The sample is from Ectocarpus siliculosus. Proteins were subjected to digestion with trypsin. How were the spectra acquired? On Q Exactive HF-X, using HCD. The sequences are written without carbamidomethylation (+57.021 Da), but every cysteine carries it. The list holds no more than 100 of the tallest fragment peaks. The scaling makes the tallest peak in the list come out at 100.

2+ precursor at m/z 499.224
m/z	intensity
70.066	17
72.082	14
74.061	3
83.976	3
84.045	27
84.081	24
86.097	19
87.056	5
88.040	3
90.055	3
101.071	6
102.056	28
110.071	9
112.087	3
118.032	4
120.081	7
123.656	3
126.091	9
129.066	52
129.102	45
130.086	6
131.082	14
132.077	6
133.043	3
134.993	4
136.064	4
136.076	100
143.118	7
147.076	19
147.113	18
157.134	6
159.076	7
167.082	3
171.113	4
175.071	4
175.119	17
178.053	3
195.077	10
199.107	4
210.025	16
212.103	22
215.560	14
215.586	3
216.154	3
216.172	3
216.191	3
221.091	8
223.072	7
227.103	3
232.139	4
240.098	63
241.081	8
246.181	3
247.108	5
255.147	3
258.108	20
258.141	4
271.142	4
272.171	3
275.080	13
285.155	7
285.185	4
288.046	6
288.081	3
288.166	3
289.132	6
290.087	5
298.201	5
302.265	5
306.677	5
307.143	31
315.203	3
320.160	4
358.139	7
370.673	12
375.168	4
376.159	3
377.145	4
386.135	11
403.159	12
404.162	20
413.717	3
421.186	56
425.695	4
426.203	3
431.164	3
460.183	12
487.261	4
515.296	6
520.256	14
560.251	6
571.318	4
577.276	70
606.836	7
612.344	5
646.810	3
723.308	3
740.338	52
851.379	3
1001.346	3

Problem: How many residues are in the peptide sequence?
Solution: 8 residues in total.

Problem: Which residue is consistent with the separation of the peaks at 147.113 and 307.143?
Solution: Here the gap is 160.030, a match for cysteine (C) with carbamidomethylation with its residue mass of 160.031.

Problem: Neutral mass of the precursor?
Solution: 996.433 Da. Working: subtract the proton mass 1.00728 from the m/z, then multiply by 2.

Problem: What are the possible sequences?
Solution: EQYGVNCK
Conf.: 0.99

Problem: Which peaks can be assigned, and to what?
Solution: 147.113 -> y1, 307.143 -> y2, 421.186 -> y3, 520.256 -> y4, 577.276 -> y5, 740.338 -> y6, 370.673 -> y6++, 258.108 -> b2, 129.102 -> y1-H2O, 130.086 -> y1-NH3, 289.132 -> y2-H2O, 404.162 -> y3-NH3, 560.251 -> y5-NH3, 723.308 -> y6-NH3, 851.379 -> y7-NH3, 240.098 -> b2-H2O, 241.081 -> b2-NH3, 403.159 -> b3-H2O, 460.183 -> b4-H2O, 102.056 -> a1, 221.091 -> internal YG, 271.142 -> internal GVN, 275.080 -> internal NC, 320.160 -> internal YGV, 72.082 -> imm V, 84.045 -> imm E-H2O, 84.081 -> imm K-NH3, 87.056 -> imm N, 101.071 -> imm Q, 133.043 -> imm C(cam), 136.076 -> imm Y